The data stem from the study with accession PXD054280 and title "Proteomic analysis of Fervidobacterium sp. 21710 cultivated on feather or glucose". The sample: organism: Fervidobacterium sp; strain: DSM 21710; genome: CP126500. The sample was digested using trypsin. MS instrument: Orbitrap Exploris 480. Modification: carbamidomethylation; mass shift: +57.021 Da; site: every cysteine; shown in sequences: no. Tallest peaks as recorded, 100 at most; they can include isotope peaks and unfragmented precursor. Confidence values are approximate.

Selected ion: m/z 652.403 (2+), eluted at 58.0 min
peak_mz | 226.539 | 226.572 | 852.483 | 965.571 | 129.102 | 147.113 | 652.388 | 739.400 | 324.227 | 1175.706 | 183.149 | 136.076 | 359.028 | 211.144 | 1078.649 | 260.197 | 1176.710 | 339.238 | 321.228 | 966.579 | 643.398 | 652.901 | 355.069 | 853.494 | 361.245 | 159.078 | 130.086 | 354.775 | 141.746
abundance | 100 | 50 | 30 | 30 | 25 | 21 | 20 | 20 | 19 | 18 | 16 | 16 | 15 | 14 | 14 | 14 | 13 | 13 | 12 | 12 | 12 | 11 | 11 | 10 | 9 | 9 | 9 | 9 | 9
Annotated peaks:
mz,ion
852.483,y8
965.571,y9
129.102,y1-H2O
147.113,y1
739.400,y7
324.227,PLI internal
1175.706,y11
183.149,PL-CO internal
211.144,PL internal
1078.649,y10
260.197,y2
1176.710,y11 M+1
339.238,b3
321.228,b3-H2O
966.579,y9 M+1
643.398,precursor-H2O(2+)
361.245,y3
130.086,y1-NH3
Candidate sequences:
1) KPLIISSGFTLK | 99%
Modifications: none | Calculated monoisotopic mass: 1302.7911 Da | Cleavages seen: 8 of 11 | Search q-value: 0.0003 | Order taken from the database: S6-F9